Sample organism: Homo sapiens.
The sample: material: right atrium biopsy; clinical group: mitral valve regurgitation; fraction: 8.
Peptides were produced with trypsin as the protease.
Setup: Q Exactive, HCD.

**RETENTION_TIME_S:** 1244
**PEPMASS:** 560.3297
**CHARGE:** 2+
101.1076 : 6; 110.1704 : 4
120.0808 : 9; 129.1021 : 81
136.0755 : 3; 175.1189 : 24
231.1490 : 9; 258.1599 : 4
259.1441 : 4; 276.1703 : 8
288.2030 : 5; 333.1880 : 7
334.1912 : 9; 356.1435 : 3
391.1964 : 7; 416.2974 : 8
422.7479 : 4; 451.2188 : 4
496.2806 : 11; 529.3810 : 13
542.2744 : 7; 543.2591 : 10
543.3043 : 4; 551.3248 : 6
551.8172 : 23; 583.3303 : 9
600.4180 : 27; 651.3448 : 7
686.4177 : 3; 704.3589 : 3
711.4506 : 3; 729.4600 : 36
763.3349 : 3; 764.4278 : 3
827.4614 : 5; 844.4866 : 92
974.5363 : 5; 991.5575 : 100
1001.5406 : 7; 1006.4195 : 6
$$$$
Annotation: 175.1189: y1; 288.2030: y2; 416.2974: y3; 529.3810: y4; 600.4180: y5; 729.4600: y6; 844.4866: y7; 422.7479: y7++; 991.5575: y8; 496.2806: y8++; 276.1703: b2; 391.1964: b3; 704.3589: b6; 711.4506: y6-H2O; 827.4614: y7-NH3; 974.5363: y8-NH3; 258.1599: b2-H2O; 259.1441: b2-NH3; 101.1076: a1; 551.3248: p-H2O++; 551.8172: p-NH3++; 120.0808: immonium F
Sequence: KFDEALKLR
Estimated probability: 99%
Could also be: none
Calculated mass: 1118.6448 Da; Precursor error: +0.0 ppm; Intensity explained: 69%; From protein: ATP-dependent 6-phosphofructokinase, muscle type (PFKM, P08237); Residues: 366-374; Taxon: Homo sapiens